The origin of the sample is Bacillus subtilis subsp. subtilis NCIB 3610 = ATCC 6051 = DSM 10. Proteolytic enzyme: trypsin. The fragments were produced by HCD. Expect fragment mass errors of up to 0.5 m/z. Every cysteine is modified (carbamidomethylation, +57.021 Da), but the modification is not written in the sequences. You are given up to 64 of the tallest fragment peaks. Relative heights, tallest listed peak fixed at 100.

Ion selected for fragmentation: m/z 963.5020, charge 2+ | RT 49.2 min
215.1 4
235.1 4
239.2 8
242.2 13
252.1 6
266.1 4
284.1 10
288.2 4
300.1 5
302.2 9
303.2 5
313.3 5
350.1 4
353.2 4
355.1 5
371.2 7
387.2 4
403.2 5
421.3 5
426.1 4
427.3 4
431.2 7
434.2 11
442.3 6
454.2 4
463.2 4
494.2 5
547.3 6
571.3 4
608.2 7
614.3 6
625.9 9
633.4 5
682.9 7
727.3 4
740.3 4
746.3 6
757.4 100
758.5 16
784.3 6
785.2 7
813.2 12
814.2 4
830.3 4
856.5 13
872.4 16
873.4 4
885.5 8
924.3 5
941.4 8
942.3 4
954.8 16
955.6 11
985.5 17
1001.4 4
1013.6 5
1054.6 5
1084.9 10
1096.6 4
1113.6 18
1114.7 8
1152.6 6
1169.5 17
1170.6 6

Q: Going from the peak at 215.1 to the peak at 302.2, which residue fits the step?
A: The gap is 87.1, which matches serine (S), residue mass 87.0.

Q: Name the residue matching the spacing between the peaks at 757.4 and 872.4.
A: With a residue mass of 115.0, aspartate (D) matches the gap of 115.0.

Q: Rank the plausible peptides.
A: VDSFLNHQIDPLLMQR
Estimated confidence: 0.99

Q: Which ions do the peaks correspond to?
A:
b2: 215.1
b3-H2O: 284.1
b3: 302.2
b4-H2O: 431.2
y3: 434.2
y4: 547.3
y10 2+: 625.9
y11 2+: 682.9
y6-NH3: 740.3
y6: 757.4
y6 isotope: 758.5
y13 2+ or b7: 813.2
y14 2+: 856.5
y7: 872.4
y7 isotope: 873.4
b8-NH3: 924.3
b8: 941.4
b8 isotope: 942.3
precursor-H2O 2+: 954.8
y8: 985.5
b9: 1054.6
y9-NH3: 1096.6
y9: 1113.6
y9 isotope: 1114.7
b10-NH3: 1152.6
b10: 1169.5
b10 isotope: 1170.6

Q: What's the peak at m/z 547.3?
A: At m/z 547.3 the ion is y4, which denotes the last 4 residues (LMQR), charge 1+.